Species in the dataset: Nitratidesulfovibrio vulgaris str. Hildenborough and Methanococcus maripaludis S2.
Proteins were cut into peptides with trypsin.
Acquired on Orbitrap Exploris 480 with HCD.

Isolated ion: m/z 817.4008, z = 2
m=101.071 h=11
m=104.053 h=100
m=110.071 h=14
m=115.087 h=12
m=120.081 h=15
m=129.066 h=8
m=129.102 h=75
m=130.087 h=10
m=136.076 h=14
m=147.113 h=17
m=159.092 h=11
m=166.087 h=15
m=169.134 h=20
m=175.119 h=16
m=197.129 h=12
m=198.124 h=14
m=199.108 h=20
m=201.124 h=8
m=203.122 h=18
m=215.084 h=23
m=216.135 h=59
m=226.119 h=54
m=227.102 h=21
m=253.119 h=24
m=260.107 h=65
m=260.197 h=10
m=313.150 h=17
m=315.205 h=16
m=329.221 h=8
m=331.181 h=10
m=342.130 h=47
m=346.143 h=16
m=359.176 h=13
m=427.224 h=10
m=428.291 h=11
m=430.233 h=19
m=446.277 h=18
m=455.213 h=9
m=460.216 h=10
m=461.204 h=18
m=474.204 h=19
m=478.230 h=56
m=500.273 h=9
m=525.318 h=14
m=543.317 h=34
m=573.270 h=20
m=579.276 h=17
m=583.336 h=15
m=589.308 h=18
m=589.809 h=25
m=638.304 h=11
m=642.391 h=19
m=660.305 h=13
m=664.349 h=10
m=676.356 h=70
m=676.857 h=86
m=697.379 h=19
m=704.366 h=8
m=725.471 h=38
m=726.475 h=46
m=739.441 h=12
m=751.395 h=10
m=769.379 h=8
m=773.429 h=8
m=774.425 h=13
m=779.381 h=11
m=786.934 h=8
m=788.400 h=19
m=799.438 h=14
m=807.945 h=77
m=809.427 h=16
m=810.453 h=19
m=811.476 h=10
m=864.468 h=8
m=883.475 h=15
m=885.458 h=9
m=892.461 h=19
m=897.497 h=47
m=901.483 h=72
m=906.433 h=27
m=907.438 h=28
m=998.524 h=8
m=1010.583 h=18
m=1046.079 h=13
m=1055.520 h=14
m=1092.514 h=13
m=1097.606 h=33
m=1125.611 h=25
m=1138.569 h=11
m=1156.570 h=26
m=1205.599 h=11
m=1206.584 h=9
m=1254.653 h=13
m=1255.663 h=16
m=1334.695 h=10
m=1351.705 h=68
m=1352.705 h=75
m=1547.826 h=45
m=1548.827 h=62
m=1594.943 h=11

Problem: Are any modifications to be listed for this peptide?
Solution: No, nothing to report.

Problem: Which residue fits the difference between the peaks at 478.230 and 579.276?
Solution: That is a gap of 101.046, so it matches threonine (T) (residue mass 101.048).

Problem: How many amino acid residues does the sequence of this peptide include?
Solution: Its length is 13 residues.

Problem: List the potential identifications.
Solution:
* SKVWYDIYTPQSF	firm, 99%

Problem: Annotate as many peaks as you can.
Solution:
ion	m/z
b2	216.135
y4	478.230
b9	1156.570
y2	253.119
b2-17	199.108
b7	892.461
y4-17	461.204
y5	579.276
b3	315.205
y1	166.087
Imm-F	120.081
Imm-Y	136.076
b8	1055.520
b2-18	198.124
b6	779.381
Imm-W	159.092
Imm-Q	101.071
b9-18	1138.569
b5	664.349
y4-18	460.216
a7	864.468